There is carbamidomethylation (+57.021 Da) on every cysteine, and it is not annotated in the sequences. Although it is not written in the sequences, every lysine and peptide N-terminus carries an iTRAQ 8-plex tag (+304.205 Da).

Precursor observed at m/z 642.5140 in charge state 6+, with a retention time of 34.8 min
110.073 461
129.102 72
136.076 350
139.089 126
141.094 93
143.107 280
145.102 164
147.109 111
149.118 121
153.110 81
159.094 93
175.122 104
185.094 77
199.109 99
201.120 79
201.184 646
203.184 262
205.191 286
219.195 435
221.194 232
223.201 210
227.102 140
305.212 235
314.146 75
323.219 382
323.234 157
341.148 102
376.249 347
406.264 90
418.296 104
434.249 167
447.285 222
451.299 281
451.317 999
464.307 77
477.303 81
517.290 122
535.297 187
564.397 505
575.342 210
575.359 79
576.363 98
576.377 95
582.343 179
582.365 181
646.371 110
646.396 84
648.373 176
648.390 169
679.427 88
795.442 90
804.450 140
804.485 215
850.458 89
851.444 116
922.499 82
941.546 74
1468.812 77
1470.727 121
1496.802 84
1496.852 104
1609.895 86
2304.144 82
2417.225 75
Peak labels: 451.317 is y1+ | 564.397 is y2+ | 406.264 is b1+ | 477.303 is b2+ | 576.363 is b3+ | 804.485 is b5+ | 941.546 is b6+ | 1470.727 is b10+ | 2304.144 is b18-H2O+ | 2417.225 is b19-H2O+ | 341.148 is internal PEN | 110.073 is H immonium | 136.076 is Y immonium | 305.212 is tag ion
Interpretation: TAVIDHHNYDISDLGQHTLIVADPENLLK, 90%
Mods: only the fixed ones
Elemental formula: C157[13C]14H273N45[15N]2O53
Precursor mass error: -3.1 ppm
Matched intensity: 30%
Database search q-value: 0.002
Taxon: Felis catus
Neutral mass: 3849.040 Da
Order not shown by the fragments: I4-D5, H7-D10, I11-L27

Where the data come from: The origin of the sample is Felis catus. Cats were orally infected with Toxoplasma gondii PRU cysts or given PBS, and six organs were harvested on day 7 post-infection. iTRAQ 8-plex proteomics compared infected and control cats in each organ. Recorded for this sample: time: 7 days post-infection. The proteins were cleaved with trypsin. Instrument for these spectra: TripleTOF 5600.